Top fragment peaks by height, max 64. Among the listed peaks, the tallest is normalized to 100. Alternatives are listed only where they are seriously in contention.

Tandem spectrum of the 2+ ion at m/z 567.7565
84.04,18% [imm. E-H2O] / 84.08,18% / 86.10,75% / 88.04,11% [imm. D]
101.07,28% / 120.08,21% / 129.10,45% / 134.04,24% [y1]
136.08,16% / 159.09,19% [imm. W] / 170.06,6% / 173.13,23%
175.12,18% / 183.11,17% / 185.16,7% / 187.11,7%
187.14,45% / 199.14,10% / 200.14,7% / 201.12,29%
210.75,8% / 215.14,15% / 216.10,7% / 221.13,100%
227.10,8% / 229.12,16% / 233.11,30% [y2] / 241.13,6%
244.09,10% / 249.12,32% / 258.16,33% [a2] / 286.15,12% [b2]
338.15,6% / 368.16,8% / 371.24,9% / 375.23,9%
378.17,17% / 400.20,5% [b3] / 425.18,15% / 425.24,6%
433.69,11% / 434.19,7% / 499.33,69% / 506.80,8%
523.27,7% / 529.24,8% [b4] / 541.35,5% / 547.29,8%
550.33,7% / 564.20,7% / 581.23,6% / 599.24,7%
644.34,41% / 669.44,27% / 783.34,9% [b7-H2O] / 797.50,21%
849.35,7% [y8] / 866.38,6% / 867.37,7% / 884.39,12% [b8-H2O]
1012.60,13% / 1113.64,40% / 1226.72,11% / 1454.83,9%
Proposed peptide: WVNENGTTVD, 80%
Neutral mass: 1133.498 Da

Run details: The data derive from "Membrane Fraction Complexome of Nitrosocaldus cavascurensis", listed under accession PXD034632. Organism(s): Candidatus Nitrosocaldus cavascurensis. Sample details: material: cell membrane fraction; medium: freshwater medium with 1 mM ammonium chloride and 1 mM pyruvate; setting: bioreactor batch culture at 68 °C, pH 7.0; extract: n-dodecyl-beta-D-maltoside solubilized membrane proteins, blue-native PAGE gel bands. Proteolytic enzyme: trypsin. Which instrument? Q Exactive HF. The software merged each recognised isotope cluster into one peak at charge 1.